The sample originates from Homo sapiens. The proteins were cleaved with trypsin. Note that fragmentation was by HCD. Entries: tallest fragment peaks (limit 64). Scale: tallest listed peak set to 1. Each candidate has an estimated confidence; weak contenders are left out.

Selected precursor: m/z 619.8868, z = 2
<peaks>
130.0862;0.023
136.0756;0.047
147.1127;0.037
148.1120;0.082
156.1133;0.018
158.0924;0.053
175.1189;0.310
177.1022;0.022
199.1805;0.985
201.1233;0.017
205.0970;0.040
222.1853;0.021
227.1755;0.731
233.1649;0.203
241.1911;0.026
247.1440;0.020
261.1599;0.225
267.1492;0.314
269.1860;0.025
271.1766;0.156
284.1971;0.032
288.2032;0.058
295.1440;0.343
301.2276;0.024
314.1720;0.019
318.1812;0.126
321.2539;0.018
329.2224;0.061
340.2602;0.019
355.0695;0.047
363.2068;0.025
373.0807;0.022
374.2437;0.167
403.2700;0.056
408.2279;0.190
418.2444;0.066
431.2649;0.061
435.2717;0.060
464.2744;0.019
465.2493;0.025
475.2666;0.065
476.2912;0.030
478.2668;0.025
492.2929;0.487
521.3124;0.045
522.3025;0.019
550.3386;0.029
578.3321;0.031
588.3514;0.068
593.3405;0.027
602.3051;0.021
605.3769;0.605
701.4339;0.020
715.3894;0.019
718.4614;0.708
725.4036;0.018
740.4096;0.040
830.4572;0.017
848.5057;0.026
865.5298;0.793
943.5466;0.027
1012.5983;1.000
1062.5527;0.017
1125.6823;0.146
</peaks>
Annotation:
175.12,y1+ +R
288.20,y2+ +L
435.27,y3+ +F
492.29,y4+ +G
605.38,y5+ +L
718.46,y6+ +L
865.53,y7+ +F
1012.60,y8+ +F
1125.68,y9+ +L
227.18,b2+ +LL
374.24,b3+ +F
521.31,b4+ +F
158.09,y1-NH3+
271.18,y2-NH3+
418.24,y3-NH3+
475.27,y4-NH3+
588.35,y5-NH3+
701.43,y6-NH3+
848.51,y7-NH3+
199.18,a2+
177.10,int GF-CO
205.10,int GF
233.16,int LF-CO
261.16,int LF
267.15,int FF-CO
284.20,int LLG
295.14,int FF
318.18,int LGF
408.23,int LFF
431.26,int FLLG
ID: LLFFLLGFLR - 0.99
Modifications: none | Backbone bonds with an ion: 9 of 9 | Protein match: Lysophospholipid acyltransferase LPCAT4 (LPCAT4, Q643R3) | Position in protein: 99-108